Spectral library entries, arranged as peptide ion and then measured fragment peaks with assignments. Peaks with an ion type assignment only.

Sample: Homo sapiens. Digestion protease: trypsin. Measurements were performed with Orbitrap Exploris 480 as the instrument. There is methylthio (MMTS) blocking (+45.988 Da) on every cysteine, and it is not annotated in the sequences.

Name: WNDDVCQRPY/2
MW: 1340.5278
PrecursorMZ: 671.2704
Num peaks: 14
159.091 999 imm. W
279.133 137 y2
284.102 135 b2-NH3
301.129 57 b2
399.130 62 b3-NH3
435.234 83 y3
514.158 154 b4-NH3
563.294 114 y4
662.760 106 p-NH3++
712.290 477 y5
811.359 201 y6
926.390 195 y7
1041.410 413 y8
1155.456 286 y9
Probability correct: 0.99

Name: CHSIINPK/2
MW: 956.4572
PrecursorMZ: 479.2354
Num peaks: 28
101.107 31 imm. K
110.071 308 imm. H
129.101 281 y1-H2O
130.089 93 y1-NH3
147.112 191 y1
173.129 66 int SI-CO
201.123 107 int SI
212.104 98 int NP
226.155 173 y2-H2O
244.165 746 y2
259.068 283 a2
287.063 999 b2
314.205 33 int SII
325.187 87 int INP
341.182 101 y3-NH3
356.083 140 b3-H2O
358.210 242 y3
374.097 196 b3
395.732 200 y7-H2O++
404.737 424 y7++
428.252 80 int SIIN
470.233 268 p-H2O++
487.181 87 b4
584.372 178 y5
600.266 92 b5
671.410 931 y6
696.290 75 b6-H2O
714.314 101 b6
Probability correct: 0.99